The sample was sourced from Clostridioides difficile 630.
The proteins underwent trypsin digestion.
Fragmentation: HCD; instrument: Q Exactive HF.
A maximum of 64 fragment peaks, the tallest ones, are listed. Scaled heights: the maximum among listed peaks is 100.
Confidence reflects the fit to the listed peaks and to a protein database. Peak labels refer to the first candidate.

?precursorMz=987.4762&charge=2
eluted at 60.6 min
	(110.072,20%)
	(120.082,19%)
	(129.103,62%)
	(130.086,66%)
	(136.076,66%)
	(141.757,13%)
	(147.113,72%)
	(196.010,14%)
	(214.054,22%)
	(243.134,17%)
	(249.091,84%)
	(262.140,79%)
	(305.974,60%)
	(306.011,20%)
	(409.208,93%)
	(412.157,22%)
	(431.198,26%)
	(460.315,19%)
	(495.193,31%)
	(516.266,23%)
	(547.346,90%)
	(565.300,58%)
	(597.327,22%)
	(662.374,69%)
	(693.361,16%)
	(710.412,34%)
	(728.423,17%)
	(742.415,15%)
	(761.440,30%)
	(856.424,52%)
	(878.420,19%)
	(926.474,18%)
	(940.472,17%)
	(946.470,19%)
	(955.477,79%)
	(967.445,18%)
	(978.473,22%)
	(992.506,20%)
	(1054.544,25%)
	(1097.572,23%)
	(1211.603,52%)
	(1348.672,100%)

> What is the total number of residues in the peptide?
The peptide is 16 residues long.

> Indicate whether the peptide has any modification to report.
Yes, it bears oxidation on M2.

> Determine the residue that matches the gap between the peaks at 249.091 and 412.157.
The gap equals 163.066 and corresponds to tyrosine (Y), which has a residue mass of 163.063.

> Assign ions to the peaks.
- 110.072: imm H
- 120.082: imm F
- 129.103: y1-18
- 130.086: y1-17
- 136.076: imm Y
- 147.113: y1
- 249.091: b2
- 262.140: y2
- 409.208: y3
- 412.157: b3
- 495.193: b4-18
- 565.300: y5
- 693.361: y6
- 856.424: y7
- 926.474: b8-64
- 955.477: precursor-64^2+
- 967.445: y8-17
- 978.473: precursor-18^2+
- 1097.572: y9
- 1211.603: y10
- 1348.672: y11

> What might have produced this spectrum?
TM[Oxidation]YTIHNLQYQGVFDK
Match probability: 0.99

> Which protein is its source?
Glycogen synthase (glgA, Q18A79), residues 162 to 177.

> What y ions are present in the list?
y1, y2, y3, y5, y6, y7, y9, y10 and y11.